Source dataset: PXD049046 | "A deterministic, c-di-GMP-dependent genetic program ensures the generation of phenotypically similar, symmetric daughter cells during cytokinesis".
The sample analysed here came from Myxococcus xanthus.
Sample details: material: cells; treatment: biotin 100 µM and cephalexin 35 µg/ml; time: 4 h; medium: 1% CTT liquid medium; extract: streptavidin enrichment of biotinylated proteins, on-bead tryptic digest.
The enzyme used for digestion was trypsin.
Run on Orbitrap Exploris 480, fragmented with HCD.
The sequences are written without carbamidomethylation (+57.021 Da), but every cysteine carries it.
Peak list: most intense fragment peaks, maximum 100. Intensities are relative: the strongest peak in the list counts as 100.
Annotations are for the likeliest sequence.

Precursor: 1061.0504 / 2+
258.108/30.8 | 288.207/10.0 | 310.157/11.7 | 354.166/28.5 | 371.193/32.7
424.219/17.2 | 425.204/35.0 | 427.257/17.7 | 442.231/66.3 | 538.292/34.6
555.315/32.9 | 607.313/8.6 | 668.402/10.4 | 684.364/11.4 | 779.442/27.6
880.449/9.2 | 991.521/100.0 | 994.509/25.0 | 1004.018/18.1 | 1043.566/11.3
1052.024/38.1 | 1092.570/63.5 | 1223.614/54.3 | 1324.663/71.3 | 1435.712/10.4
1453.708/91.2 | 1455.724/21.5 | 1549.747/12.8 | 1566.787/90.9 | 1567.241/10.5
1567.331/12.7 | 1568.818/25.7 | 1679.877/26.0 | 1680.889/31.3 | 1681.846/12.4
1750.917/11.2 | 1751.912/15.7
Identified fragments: 288.207 [y(2)]; 779.442 [y(6)]; 991.521 [y(8)]; 1092.570 [y(9)]; 1223.614 [y(10)]; 1324.663 [y(11)]; 1453.708 [y(12)]; 1566.787 [y(13)]; 1679.877 [y(14)]; 1750.917 [y(15)]; 258.108 [b(2)]; 371.193 [b(3)]; 442.231 [b(4)]; 555.315 [b(5)]; 668.402 [b(6)]; 1549.747 [y(13)-NH3]; 354.166 [b(3)-NH3]; 424.219 [b(4)-H2O]; 425.204 [b(4)-NH3]; 538.292 [b(5)-NH3]; 427.257 [int. ELAI]; 1680.889 [y(14) M+1]; 1751.912 [y(15) M+1]
Assignment: QELAILETMTPDTYQVIR - very strong, 99%
Chemical formula: C93H153N23O31S
Monoisotopic mass: 2120.0824 Da
Precursor mass error: +1.8 ppm
Intensity explained: 80%
Cleavages seen: 11 of 17
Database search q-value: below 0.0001
Observed mass: 2120.086 Da